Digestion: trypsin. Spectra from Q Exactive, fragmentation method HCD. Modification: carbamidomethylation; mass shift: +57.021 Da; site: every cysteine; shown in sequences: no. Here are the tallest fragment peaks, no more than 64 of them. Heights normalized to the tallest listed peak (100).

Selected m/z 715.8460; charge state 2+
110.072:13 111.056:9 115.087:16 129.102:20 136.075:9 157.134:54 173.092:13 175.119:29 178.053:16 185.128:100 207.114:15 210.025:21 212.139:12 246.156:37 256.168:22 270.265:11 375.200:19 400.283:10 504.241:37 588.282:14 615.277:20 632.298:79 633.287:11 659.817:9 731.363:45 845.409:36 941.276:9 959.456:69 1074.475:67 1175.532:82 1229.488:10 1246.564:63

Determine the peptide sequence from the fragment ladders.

Precursor neutral mass is 1429.677 Da (m/z 715.8460, charge state 2+).

The y series is read from the C-terminus and starts from water plus a proton (19.018):
y1 175.119: +156.101 = R
y2 246.156: +71.037 = A
y3 375.200: +129.044 = E
y4 504.241: +129.041 = E
y5 632.298: +128.057 = Q
y6 731.363: +99.065 = V
y7 845.409: +114.046 = N
y8 959.456: +114.047 = N
y9 1074.475: +115.019 = D
y10 1175.532: +101.057 = T
y11 1246.564: +71.032 = A
From the end of the y ladder to the whole peptide (MH+): 184.12 = perhaps A + L/I (order unknown)

b ions, from the N-terminus, starting at a proton (1.007):
b2 185.128: +184.121 = perhaps A + L/I (order unknown)
b3 256.168: +71.040 = A

Putting the steps together: [184.121 Da]ATDNNVQEEAR. This is not a full sequence.

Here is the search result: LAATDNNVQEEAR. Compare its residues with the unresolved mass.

LA accounts for the 184.121 gap (calc. 184.121).
The peptide's calculated mass is 1429.680 Da.

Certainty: 99%
Fragment annotation:
175.119 → y1
246.156 → y2
375.200 → y3
504.241 → y4
632.298 → y5
731.363 → y6
845.409 → y7
959.456 → y8
1074.475 → y9
1175.532 → y10
1246.564 → y11
185.128 → b2
256.168 → b3
615.277 → y5-NH3
157.134 → a2
173.092 → AT internal